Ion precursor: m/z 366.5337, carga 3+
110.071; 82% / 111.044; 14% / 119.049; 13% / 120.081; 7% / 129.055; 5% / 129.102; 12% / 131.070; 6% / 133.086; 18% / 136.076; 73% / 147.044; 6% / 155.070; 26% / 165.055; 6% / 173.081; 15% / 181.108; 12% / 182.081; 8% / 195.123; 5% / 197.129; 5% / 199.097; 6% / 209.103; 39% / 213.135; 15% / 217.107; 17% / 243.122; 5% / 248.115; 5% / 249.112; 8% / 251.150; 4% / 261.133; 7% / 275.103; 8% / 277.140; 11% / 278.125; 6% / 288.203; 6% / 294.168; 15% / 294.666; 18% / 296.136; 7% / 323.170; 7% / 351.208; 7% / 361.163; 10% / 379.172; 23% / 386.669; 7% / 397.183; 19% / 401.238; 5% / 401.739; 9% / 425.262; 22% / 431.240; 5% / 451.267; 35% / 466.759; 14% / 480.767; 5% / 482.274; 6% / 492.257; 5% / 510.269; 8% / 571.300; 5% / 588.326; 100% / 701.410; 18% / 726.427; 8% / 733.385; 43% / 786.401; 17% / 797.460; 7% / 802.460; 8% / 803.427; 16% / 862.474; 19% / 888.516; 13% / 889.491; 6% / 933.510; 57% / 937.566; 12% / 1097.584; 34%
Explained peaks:
182.08: y1
451.27: y3
588.33: y4
294.67: y4^2+
701.41: y5
351.21: y5^2+
802.46: y6
889.49: y7
480.77: y8^2+
209.10: b2
296.14: b3
397.18: b4
199.10: b4^2+
510.27: b5
803.43: b7
571.30: y4-NH3
278.13: b3-H2O
379.17: b4-H2O
492.26: b5-H2O
786.40: b7-NH3
181.11: a2
482.27: a5
1097.58: parent
251.15: LH internal
294.17: HR internal
110.07: imm. H
136.08: imm. Y
Leading candidate: HASTLHRLY
Chance of being right: 99%
Close rivals: none found
Mods: none | Monoisotopic mass: 1096.5778 Da | Mass error: +1.4 ppm | Source protein: Eukaryotic translation initiation factor 3 subunit A (EIF3A, Q14152) | Protein positions: 292-300 | Observed mass: 1096.579 Da | Order not fixed by the main ion series: none

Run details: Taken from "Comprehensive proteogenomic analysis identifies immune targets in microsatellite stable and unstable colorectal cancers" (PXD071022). This sample is of Homo sapiens origin. Sample conditions: material: primary tumor tissue (colon); clinical group: colorectal signet ring cell carcinoma; extract: HLA class I peptides (W6/32 immunoprecipitation). Data were acquired on peptides that had not been treated with a protease. Note that the instrument was Orbitrap Ascend.